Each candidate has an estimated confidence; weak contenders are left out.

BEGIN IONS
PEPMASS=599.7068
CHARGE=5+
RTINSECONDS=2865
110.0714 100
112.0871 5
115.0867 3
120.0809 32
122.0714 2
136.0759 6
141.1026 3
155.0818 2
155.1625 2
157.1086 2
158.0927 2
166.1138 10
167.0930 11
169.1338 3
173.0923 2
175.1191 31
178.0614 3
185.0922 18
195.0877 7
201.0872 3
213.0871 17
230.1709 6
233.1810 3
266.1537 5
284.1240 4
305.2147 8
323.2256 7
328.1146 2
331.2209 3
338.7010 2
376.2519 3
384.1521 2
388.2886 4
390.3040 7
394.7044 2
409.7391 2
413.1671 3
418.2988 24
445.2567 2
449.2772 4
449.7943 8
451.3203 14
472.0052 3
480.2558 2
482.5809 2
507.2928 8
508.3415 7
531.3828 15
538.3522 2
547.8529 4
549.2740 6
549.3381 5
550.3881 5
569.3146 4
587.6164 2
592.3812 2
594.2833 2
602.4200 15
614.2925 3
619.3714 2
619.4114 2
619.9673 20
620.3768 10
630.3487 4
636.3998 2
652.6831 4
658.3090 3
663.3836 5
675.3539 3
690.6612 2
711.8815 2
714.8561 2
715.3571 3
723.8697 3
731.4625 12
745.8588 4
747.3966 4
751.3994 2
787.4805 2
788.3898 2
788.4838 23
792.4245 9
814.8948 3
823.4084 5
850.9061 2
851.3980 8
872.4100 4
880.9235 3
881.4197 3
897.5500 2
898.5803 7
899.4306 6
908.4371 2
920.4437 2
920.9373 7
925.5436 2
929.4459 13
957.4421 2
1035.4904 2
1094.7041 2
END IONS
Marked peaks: 110.0714 imm(H) | 112.0871 imm(R-NH3) | 157.1086 y1-H2O | 158.0927 y1-NH3 | 166.1138 y2++ | 167.0930 GH-CO internal | 173.0923 AE-CO internal | 175.1191 y1 | 185.0922 PD-CO internal | 195.0877 GH internal | 201.0872 AE internal | 213.0871 PD internal | 266.1537 y4++ | 284.1240 PDA internal | 305.2147 tag ion | 328.1146 DPD internal | 331.2209 y2 | 390.3040 a1 | 394.7044 y6++ | 413.1671 PDAE internal | 418.2988 b1 | 482.5809 y11+++ | 531.3828 b2 | 549.2740 y13+++ | 569.3146 b8++ | 587.6164 y14+++ | 594.2833 y9-NH3++ | 602.4200 b3 | 619.9673 y15+++ | 658.3090 y16+++ | 675.3539 b10++ | 690.6612 y17+++ | 714.8561 y11-NH3++ | 715.3571 y11-NH3++ isotope | 731.4625 b4 | 788.4838 b5 | 814.8948 y13-NH3++ | 823.4084 y13++ | 872.4100 y14-NH3++ | 880.9235 y14++ | 881.4197 y14++ isotope | 897.5500 a6 | 899.4306 y7-H2O | 920.4437 y15-H2O++ | 920.9373 y15-NH3++ | 925.5436 b6 | 929.4459 y15++ | 1035.4904 y17++
Leading candidate: [TMTpro]-LLAEGHPDPDAELQRMEQEAERR (confidence 0.99)
Formula: C119[13C]7H205N37[15N]2O43S | Calculated monoisotopic mass: 2993.4950 Da | Precursor error: +0.9 ppm | Share of listed intensity explained: 65% | Measured neutral mass: 2993.498 Da | Stretches of unproven order: A11-E12, L13-E17, Q18-E19, A20-E21

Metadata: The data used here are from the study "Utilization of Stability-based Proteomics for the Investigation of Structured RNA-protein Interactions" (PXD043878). Sample from Homo sapiens. Sample conditions: strain: LNCaP; material: nuclear lysate. Protein digestion was performed with trypsin. Precursors were fragmented using HCD; instrument: Orbitrap Exploris 480.